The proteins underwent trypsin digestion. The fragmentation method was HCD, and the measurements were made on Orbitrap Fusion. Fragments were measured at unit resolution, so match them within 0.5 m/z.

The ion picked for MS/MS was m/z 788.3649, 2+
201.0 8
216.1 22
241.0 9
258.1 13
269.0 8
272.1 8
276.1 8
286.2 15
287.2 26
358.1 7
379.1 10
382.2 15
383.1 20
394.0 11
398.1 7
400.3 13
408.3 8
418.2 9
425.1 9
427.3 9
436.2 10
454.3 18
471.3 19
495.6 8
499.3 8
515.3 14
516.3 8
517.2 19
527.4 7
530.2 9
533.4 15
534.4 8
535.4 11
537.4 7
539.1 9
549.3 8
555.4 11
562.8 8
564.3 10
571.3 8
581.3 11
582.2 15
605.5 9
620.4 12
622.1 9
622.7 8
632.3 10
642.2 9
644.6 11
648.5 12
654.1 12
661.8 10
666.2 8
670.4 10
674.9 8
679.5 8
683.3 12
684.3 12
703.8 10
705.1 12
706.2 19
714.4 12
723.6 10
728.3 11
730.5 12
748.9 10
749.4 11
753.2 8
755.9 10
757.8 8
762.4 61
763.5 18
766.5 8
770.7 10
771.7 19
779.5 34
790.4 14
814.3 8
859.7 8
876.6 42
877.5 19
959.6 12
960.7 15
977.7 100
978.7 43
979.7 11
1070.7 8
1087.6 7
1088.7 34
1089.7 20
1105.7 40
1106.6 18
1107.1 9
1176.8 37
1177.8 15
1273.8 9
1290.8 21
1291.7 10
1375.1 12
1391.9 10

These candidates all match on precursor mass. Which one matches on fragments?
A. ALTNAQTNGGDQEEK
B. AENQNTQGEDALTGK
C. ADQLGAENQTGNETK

ALTNAQTNGGDQEEK (A). The counts of b and y ions that match are 16 for A, 5 for B and 1 for C.

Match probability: 99%
Explained peaks: 276.1 y_2+, 533.4 y_4+, 648.5 y_5+, 762.4 y_7+, 876.6 y_8+, 977.7 y_9+, 1105.7 y_10+, 1176.8 y_11+, 1290.8 y_12+, 1391.9 y_13+, 753.2 y_14++, 286.2 b_3+, 400.3 b_4+, 471.3 b_5+, 959.6 y_9-H2O+, 1087.6 y_10-H2O+, 1088.7 y_10-NH3+, 454.3 b_5-NH3+, 571.3 a_6+, 779.5 precursor-H2O++, 763.5 y_7+ iso1, 877.5 y_8+ iso1, 978.7 y_9+ iso1, 1089.7 y_10-NH3+ iso1, 1106.6 y_10+ iso1, 1177.8 y_11+ iso1, 1291.7 y_12+ iso1